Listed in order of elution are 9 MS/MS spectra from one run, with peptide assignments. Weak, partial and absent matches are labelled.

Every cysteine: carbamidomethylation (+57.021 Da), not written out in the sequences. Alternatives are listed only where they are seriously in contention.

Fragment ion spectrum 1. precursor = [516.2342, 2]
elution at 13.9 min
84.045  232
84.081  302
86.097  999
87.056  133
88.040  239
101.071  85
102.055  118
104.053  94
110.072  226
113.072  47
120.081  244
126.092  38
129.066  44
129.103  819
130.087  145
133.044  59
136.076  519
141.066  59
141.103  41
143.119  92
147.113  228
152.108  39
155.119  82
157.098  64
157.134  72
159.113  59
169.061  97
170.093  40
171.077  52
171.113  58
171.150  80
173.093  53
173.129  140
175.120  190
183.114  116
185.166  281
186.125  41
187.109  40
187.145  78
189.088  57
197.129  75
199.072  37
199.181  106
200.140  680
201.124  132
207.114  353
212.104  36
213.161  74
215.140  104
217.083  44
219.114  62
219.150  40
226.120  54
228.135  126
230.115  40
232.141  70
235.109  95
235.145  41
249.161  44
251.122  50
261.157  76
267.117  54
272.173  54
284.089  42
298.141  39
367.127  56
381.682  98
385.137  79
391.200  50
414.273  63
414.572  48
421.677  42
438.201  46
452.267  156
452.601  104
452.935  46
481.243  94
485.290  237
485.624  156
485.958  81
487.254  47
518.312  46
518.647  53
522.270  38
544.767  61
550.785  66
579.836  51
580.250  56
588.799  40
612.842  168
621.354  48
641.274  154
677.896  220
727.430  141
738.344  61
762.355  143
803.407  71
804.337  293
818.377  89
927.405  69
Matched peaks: {"147.113": "y1", "261.157": "y2", "481.243": "y4", "641.274": "y5", "804.337": "y6", "228.135": "b2", "391.200": "b3", "129.103": "y1-H2O", "130.087": "y1-NH3", "87.056": "a1", "200.140": "a2", "84.081": "K-NH3 immonium", "86.097": "L/I immonium", "133.044": "C(cam) immonium", "136.076": "Y immonium"}
Peptide candidates:
  NLYCGYNK	0.60
  something unlisted	0.40

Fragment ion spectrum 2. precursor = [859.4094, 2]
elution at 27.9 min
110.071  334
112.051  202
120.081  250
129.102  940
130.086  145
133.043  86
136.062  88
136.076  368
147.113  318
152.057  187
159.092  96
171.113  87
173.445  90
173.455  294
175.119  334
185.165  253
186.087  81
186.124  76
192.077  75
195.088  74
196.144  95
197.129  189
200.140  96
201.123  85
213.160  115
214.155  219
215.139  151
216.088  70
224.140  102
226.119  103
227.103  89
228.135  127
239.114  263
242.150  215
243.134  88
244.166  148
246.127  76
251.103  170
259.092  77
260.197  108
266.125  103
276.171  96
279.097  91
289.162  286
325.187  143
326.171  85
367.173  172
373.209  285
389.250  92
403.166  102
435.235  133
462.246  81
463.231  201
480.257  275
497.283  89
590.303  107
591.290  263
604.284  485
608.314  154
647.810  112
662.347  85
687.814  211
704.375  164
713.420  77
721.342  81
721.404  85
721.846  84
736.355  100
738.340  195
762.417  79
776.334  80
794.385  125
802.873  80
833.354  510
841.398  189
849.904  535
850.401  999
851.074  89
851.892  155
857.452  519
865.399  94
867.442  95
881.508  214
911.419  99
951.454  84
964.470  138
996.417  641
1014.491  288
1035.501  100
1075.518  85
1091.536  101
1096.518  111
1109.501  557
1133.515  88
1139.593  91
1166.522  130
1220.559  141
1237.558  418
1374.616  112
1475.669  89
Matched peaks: {"175.119": "y1", "289.162": "y2", "604.284": "y4", "776.334": "y6", "833.354": "y7", "996.417": "y8", "1109.501": "y9", "1237.558": "y10", "1374.616": "y11", "687.814": "y11++", "1475.669": "y12", "738.340": "y12++", "242.150": "b2", "480.257": "b4", "608.314": "b5", "721.404": "b6", "224.140": "b2-H2O", "325.187": "b3-H2O", "326.171": "b3-NH3", "462.246": "b4-H2O", "463.231": "b4-NH3", "590.303": "b5-H2O", "591.290": "b5-NH3", "704.375": "b6-NH3", "867.442": "b7-NH3", "214.155": "a2", "849.904": "precursor-H2O++", "850.401": "precursor-NH3++", "197.129": "internal IT-H2O", "215.139": "internal IT", "239.114": "internal TH", "266.125": "internal HQ", "367.173": "internal THQ", "110.071": "H immonium", "136.076": "Y immonium", "159.092": "W immonium"}
Peptide candidates:
  QITHQLYGGDWENR picked at isotope +1	0.99

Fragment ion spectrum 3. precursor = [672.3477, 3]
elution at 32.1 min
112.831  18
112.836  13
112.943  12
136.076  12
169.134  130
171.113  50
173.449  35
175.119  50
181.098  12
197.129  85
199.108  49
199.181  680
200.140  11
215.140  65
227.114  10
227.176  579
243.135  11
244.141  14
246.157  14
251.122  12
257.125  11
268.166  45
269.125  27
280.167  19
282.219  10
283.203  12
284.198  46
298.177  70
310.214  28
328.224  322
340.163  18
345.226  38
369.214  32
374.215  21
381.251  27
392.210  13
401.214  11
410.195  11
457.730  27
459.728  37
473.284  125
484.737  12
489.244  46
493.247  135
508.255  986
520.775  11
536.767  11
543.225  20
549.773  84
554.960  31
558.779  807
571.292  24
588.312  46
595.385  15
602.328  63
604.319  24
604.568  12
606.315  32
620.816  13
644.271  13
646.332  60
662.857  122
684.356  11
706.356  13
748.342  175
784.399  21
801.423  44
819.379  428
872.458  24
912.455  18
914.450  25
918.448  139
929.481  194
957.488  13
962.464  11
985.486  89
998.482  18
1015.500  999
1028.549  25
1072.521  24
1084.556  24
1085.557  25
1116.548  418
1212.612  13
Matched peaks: {"175.119": "y1", "246.157": "y2", "374.215": "y3", "489.244": "y4", "602.328": "y5", "801.423": "y7", "401.214": "y7++", "872.458": "y8", "929.481": "y9", "1028.549": "y10", "684.356": "y14++", "244.141": "b2", "646.332": "b6", "914.450": "b9", "457.730": "b9++", "985.486": "b10", "493.247": "b10++", "1084.556": "b11", "571.292": "b12++", "1212.612": "b13", "706.356": "b15++", "784.399": "y7-NH3", "392.210": "y7-H2O++", "912.455": "y9-NH3", "227.114": "b2-NH3", "484.737": "b10-NH3++", "957.488": "a10", "1085.557": "b11 isotope"}
Peptide candidates:
  SRPFSAPGNAVGAQALDQAR picked at isotope +2	0.90

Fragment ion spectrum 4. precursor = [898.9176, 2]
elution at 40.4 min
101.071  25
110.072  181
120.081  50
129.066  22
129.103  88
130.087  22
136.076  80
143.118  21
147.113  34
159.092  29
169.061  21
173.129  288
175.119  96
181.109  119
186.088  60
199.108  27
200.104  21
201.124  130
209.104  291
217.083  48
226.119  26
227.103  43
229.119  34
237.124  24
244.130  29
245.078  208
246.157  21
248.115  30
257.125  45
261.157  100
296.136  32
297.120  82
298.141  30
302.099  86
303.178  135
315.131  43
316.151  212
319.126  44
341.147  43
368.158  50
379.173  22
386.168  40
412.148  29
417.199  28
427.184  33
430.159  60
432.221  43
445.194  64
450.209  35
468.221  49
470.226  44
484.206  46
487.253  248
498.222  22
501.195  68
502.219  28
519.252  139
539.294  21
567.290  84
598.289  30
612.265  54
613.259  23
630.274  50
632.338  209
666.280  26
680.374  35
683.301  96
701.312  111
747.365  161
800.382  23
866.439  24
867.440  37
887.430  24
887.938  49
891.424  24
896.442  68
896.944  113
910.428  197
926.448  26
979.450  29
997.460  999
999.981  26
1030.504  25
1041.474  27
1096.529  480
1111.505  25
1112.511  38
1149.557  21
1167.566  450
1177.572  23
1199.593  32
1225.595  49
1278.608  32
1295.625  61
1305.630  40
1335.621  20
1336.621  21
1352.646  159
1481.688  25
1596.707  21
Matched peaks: nothing assigned
Peptide candidates: none found

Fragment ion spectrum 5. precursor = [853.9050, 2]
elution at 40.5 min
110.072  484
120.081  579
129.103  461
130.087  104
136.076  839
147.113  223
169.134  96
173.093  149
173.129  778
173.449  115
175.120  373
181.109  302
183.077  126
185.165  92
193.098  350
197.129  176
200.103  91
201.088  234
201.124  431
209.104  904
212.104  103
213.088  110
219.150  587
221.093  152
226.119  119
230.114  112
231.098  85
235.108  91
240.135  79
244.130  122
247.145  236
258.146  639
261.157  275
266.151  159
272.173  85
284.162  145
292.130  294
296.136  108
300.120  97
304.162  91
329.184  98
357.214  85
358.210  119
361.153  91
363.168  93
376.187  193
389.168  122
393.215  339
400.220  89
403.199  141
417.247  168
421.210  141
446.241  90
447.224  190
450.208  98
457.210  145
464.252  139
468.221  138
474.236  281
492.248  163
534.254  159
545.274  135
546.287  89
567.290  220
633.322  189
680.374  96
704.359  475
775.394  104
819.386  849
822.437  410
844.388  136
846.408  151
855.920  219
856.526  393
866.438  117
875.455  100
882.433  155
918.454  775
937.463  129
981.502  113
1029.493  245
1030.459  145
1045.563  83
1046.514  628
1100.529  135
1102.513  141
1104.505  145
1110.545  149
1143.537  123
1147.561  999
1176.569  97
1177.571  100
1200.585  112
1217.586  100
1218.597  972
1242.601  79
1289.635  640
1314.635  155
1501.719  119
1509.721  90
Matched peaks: {"147.113": "y1", "261.157": "y2", "358.210": "y3", "1217.586": "y10", "389.168": "b4", "129.103": "y1-H2O", "130.087": "y1-NH3", "244.130": "y2-NH3", "300.120": "b3-H2O", "1218.597": "y10 isotope"}
Peptide candidates:
  STEAVLTELCENPNK picked at isotope +2	0.70
  something unlisted	0.30

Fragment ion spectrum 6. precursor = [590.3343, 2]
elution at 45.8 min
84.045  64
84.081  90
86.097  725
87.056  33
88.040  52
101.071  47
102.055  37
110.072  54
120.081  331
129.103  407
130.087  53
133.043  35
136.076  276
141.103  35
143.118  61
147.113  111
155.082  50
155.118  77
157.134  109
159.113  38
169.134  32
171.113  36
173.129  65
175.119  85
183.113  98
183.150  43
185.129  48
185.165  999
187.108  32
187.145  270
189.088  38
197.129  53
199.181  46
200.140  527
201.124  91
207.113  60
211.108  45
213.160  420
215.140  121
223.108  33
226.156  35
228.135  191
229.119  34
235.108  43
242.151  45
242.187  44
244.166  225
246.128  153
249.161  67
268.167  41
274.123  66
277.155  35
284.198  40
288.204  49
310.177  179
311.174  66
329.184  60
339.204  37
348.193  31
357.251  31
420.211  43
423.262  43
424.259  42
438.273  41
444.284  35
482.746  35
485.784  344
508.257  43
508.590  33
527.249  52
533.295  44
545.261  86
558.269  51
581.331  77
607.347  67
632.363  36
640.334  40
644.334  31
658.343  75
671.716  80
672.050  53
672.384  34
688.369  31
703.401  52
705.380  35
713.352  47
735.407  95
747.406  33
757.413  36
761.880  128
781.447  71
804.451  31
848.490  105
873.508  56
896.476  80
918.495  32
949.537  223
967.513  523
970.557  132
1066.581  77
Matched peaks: {"147.113": "y1", "244.166": "y2", "357.251": "y3", "444.284": "y4", "607.347": "y5", "735.407": "y6", "848.490": "y7", "949.537": "y8", "228.135": "b2", "329.184": "b3", "129.103": "y1-H2O", "130.087": "y1-NH3", "226.156": "y2-H2O", "211.108": "b2-NH3", "311.174": "b3-H2O", "424.259": "b4-H2O", "87.056": "a1", "200.140": "a2", "84.045": "Q-NH3 immonium", "84.081": "K-NH3 immonium", "86.097": "L/I immonium", "101.071": "Q immonium", "136.076": "Y immonium"}
Peptide candidates:
  NLTLQYSLPK picked at isotope +3	0.90

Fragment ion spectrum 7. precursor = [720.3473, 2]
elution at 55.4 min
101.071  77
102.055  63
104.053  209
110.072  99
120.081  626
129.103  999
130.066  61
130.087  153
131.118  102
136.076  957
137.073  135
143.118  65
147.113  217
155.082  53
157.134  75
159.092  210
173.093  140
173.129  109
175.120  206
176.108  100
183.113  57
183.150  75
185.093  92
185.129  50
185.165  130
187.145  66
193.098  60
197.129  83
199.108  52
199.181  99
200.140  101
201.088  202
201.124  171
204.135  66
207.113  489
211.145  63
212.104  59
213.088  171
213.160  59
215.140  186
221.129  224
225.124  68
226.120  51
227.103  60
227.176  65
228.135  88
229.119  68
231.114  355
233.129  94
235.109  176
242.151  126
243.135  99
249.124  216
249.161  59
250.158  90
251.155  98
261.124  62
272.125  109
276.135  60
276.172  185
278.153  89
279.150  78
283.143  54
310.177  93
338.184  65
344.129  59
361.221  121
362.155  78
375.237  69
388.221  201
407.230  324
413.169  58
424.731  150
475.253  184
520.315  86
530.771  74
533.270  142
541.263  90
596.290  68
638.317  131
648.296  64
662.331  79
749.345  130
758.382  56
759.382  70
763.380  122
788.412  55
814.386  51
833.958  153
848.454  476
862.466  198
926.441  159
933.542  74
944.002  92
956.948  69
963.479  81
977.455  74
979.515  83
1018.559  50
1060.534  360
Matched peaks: {"147.113": "y1", "204.135": "y2", "388.221": "y4", "475.253": "y5", "638.317": "y6", "848.454": "y8", "424.731": "y8++", "963.479": "y9", "1060.534": "y10", "530.771": "y10++", "596.290": "y11++", "249.124": "b2", "129.103": "y1-H2O", "130.087": "y1-NH3", "231.114": "b2-H2O", "362.155": "b3-H2O", "221.129": "a2", "272.125": "internal SPS", "344.129": "internal MPD", "104.053": "M immonium", "120.081": "F immonium", "136.076": "Y immonium"}
Peptide candidates:
  FTMPDPLYSPSGK	0.99

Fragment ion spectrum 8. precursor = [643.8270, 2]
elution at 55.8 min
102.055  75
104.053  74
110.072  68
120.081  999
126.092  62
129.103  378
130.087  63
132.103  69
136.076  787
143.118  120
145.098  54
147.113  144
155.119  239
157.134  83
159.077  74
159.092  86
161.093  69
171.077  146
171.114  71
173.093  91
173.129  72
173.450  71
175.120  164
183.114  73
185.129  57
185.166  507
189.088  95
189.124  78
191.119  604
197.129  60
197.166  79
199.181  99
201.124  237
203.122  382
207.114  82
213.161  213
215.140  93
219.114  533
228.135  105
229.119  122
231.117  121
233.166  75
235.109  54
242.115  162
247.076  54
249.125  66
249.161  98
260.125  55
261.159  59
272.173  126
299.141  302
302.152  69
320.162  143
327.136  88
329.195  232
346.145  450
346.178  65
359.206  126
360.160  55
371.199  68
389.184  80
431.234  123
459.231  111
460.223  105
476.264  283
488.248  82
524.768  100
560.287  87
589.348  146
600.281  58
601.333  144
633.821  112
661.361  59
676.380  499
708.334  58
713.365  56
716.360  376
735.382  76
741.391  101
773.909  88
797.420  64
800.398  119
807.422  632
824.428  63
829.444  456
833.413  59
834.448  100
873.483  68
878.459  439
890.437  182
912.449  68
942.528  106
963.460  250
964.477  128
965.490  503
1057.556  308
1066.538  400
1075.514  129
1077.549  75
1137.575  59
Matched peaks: {"175.120": "y1", "272.173": "y2", "329.195": "y3", "476.264": "y4", "589.348": "y5", "676.380": "y6", "807.422": "y7", "878.459": "y8", "965.490": "y9", "1066.538": "y10", "1137.575": "y11", "219.114": "b2", "320.162": "b3", "524.768": "y10-H2O++", "560.287": "y11-H2O++", "302.152": "b3-H2O", "389.184": "b4-H2O", "460.223": "b5-H2O", "191.119": "a2", "633.821": "precursor-H2O++", "242.115": "internal ATS-H2O", "260.125": "internal ATS", "104.053": "M immonium", "120.081": "F immonium"}
Peptide candidates:
  FATSAMSIFGPR picked at isotope +2	0.99

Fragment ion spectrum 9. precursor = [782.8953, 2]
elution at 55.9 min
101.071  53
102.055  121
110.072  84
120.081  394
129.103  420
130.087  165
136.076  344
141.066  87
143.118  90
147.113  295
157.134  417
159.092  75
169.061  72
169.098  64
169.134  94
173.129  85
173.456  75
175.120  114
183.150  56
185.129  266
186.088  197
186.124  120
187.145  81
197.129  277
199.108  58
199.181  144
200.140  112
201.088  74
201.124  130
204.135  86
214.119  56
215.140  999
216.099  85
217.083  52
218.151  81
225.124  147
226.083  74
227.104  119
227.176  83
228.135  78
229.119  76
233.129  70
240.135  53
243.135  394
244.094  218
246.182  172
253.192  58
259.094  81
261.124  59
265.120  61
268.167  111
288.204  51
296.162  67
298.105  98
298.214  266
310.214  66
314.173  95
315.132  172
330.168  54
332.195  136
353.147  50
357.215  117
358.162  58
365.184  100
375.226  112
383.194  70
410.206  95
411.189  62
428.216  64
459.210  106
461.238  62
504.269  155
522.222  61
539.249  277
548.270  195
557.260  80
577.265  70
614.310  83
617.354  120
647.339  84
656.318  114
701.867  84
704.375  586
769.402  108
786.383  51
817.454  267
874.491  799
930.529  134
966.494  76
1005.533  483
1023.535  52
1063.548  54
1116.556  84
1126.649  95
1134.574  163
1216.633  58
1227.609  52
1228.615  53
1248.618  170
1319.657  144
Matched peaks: {"147.113": "y1", "246.182": "y2", "375.226": "y3", "504.269": "y4", "617.354": "y5", "874.491": "y8", "1005.533": "y9", "1134.574": "y10", "1248.618": "y11", "1319.657": "y12", "243.135": "b2", "314.173": "b3", "428.216": "b4", "557.260": "b5", "129.103": "y1-H2O", "130.087": "y1-NH3", "357.215": "y3-H2O", "1116.556": "y10-H2O", "225.124": "b2-H2O", "296.162": "b3-H2O", "410.206": "b4-H2O", "411.189": "b4-NH3", "539.249": "b5-H2O", "102.055": "a1", "215.140": "a2", "157.134": "internal LA-CO", "173.129": "internal IS-CO", "185.129": "internal LA", "186.088": "internal AN", "201.124": "internal IS", "216.099": "internal NE-CO", "226.083": "internal NE-H2O", "229.119": "internal EV", "244.094": "internal NE", "259.094": "internal EE", "315.132": "internal ANE", "330.168": "internal SLE", "358.162": "internal EEV", "459.210": "internal SLEE"}
Peptide candidates:
  ELANEMGISLEEVK picked at isotope +3	0.99

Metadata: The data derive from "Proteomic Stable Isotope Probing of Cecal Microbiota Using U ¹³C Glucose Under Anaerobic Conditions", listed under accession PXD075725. Conditions of this sample: organism: mouse cecal microbiota; treatment: 100% U-13C glucose labelling; medium: deoxygenated M9 medium with 0.3 g/L sodium thioglycolate; setting: anaerobic incubation. Proteolytic enzyme: trypsin. MS2 spectra: HCD, acquired on Orbitrap Fusion Lumos.